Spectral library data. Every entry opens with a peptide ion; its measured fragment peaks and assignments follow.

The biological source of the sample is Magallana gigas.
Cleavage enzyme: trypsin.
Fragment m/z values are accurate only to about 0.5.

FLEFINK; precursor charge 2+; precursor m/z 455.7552
```
226.1:0.01
233.2:0.39 (a2)
234.2:0.04
261.2:0.27 (y2 or b2)
262.2:0.03
374.3:0.03 (y3)
390.3:0.07 (b3)
391.4:0.01 (b3 M+1)
437.0:0.02
438.3:0.04
446.9:0.07 (precursor-H2O 2+)
509.4:0.01
521.3:0.13 (y4)
522.3:0.04 (y4 M+1)
537.3:0.03 (b4)
570.2:0.05
601.7:0.01
632.3:0.02
633.4:0.01
650.3:1.00 (y5)
651.3:0.32 (y5 M+1)
763.4:0.04 (y6)
764.4:0.03 (b6)
765.4:0.02 (b6 M+1)
```
Reliability: high

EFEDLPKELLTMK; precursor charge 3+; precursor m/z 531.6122
```
185.1:0.13
231.1:0.09
259.2:0.14 (b2-H2O)
314.2:0.15
379.3:0.10 (y3)
388.3:0.12 (b3-H2O)
427.3:0.18
430.4:0.09 (b7 2+)
439.4:0.15
480.4:0.90 (y8 2+)
485.7:0.06 (b8-H2O 2+)
488.3:0.27
489.3:0.07
492.3:0.17 (y4)
495.6:0.06
503.1:0.26 (b4-H2O)
513.4:0.06
514.1:0.08
519.7:0.63
522.1:0.10
522.8:0.06
537.0:0.26 (y9 2+)
542.4:0.10 (b9-H2O 2+)
574.3:0.15
588.1:0.07
594.5:1.00 (y10 2+)
598.6:0.10
605.4:0.08 (y5)
616.2:0.16 (b5-H2O)
635.4:0.37
636.4:0.11
649.7:0.12
659.0:0.46 (y11 2+)
734.5:0.07 (y6)
748.5:0.24
749.5:0.10
877.5:0.39
878.5:0.20
915.5:0.06
970.4:0.13 (b8-H2O)
```
Reliability: high

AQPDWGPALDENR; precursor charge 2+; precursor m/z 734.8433
```
529.4:0.01
533.2:0.02 (y4)
598.2:0.03 (b5)
626.6:0.02
627.5:0.02
633.3:0.01
635.4:1.00 (y11 2+)
636.3:0.04
655.3:0.02 (b6)
716.5:0.01
717.4:0.03 (y6)
718.5:0.02 (y6 M+1)
719.4:0.03
720.4:0.02
725.6:0.04
726.4:0.03
814.4:0.04 (y7)
815.4:0.01 (y7 M+1)
871.4:0.08 (y8)
872.5:0.03 (y8 M+1)
936.4:0.01 (b9)
937.4:0.01
1057.4:0.03 (y9)
1058.5:0.02 (y9 M+1)
1269.5:0.10 (y11)
1270.5:0.05 (y11 M+1)
```
Reliability: high